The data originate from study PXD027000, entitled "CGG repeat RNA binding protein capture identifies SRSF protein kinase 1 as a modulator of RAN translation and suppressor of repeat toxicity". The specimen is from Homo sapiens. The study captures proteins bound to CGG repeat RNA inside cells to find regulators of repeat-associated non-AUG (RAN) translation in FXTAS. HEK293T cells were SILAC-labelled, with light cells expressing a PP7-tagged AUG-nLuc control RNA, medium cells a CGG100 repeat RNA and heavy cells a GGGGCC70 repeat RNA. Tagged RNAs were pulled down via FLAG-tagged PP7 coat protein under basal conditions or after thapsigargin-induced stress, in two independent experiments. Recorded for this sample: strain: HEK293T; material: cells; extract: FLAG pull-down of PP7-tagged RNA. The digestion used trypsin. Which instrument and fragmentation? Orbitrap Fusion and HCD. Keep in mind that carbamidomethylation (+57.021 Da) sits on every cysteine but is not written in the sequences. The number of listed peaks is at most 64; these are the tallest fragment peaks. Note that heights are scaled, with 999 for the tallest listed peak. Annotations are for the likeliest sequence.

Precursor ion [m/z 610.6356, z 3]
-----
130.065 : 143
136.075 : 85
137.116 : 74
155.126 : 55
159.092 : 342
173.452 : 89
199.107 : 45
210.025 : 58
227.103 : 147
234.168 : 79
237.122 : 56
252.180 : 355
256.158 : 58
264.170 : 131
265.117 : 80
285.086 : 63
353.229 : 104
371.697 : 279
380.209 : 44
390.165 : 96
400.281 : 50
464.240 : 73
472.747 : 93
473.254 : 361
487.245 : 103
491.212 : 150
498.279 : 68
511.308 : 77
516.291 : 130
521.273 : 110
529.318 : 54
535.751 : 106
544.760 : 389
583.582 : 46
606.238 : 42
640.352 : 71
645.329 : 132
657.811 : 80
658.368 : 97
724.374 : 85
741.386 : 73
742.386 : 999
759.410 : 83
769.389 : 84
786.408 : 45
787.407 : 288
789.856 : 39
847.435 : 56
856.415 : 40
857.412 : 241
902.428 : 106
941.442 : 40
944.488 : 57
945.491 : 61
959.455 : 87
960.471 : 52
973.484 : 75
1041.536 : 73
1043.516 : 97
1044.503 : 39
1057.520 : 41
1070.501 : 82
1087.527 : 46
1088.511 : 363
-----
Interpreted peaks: 155.13 = y1 +K[+8.0142]; 252.18 = y2 +P; 353.23 = y3 +T; 516.29 = y4 +Y; 645.33 = y5 +E; 742.39 = y6 +P; 371.70 = y6^2+; 857.41 = y7 +D; 264.17 = b2 +R[+10.0083]P; 400.28 = b3 +K[+8.0142]; 529.32 = b4 +E; 658.37 = b5 +E; 787.41 = b6 +E; 973.48 = b7 +W; 487.25 = b7^2+; 1088.51 = b8 +D; 544.76 = b8^2+; 657.81 = b10^2+ +PE; 789.86 = b12^2+ +YT; 137.12 = y1-H2O; 234.17 = y2-H2O; 498.28 = y4-H2O; 724.37 = y6-H2O; 511.31 = b4-H2O; 256.16 = b4-H2O^2+; 640.35 = b5-H2O; 769.39 = b6-H2O; 1070.50 = b8-H2O; 535.75 = b8-H2O^2+; 759.41 = a6; 945.49 = a7; 199.11 = int TP; 227.10 = int PE; 237.12 = int YT-CO; 265.12 = int YT; 390.17 = int PEY; 491.21 = int PEYT; 136.08 = Imm-Y; 159.09 = Imm-W
Candidate: R[+10.0083]PK[+8.0142]EEEWDPEYTPK[+8.0142] - confident
Modifications: a heavy SILAC label on R1, a heavy SILAC label on K3 and a heavy SILAC label on K14 | Chemical formula: C63[13C]18H118N12[15N]8O27 | Theoretical neutral mass: 1828.8842 Da | Precursor error: +0.4 ppm | Bond coverage: 12 of 13